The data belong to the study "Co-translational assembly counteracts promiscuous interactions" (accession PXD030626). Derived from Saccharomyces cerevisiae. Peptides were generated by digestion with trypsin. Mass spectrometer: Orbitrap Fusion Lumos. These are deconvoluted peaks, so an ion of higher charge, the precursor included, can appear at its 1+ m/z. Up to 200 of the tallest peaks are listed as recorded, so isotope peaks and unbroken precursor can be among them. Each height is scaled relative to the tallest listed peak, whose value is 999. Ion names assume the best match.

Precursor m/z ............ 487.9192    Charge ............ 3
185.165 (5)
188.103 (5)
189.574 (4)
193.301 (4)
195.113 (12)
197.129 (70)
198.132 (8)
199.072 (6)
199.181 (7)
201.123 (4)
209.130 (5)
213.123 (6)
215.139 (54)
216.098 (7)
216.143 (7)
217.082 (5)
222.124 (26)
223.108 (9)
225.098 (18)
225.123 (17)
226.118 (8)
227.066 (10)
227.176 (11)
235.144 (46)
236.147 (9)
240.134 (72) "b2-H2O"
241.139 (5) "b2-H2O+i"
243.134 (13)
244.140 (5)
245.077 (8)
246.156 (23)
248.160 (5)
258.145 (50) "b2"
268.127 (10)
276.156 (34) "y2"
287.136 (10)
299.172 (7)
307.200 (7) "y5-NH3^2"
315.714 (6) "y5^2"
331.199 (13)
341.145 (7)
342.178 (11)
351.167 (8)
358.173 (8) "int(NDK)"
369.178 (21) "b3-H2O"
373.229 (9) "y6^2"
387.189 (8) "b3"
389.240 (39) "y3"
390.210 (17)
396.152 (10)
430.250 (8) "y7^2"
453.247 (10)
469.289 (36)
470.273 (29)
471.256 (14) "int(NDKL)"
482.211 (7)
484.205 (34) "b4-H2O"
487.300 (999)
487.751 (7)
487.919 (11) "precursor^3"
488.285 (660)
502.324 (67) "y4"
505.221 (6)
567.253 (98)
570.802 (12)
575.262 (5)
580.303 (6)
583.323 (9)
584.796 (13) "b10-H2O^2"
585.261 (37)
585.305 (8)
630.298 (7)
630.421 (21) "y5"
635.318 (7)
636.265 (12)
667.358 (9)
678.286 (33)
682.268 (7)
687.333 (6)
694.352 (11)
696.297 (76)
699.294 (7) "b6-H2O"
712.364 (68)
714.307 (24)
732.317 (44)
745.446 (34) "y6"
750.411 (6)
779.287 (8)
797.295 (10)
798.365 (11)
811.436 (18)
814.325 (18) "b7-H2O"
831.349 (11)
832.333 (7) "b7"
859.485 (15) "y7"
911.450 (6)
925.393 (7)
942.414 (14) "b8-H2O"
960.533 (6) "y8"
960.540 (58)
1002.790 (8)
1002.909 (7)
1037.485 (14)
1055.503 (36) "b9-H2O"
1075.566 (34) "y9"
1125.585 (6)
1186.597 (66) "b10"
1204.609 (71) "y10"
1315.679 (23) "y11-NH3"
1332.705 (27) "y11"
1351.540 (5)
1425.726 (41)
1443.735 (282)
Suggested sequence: EKEDTNDKLLEK [almost certain]
PTMs: none | Elemental formula: C61H104N16O25 | Theoretical neutral mass: 1460.7359 Da | Matched intensity: 19% | Backbone bonds with an ion: 10 of 11 | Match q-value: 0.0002 | Protein match: Nucleolar protein NET1 (NET1, P47035) | Position in protein: 530-541 | Organism: Saccharomyces cerevisiae | Observed mass: 1460.736 Da | Stretches of unproven order: E11-K12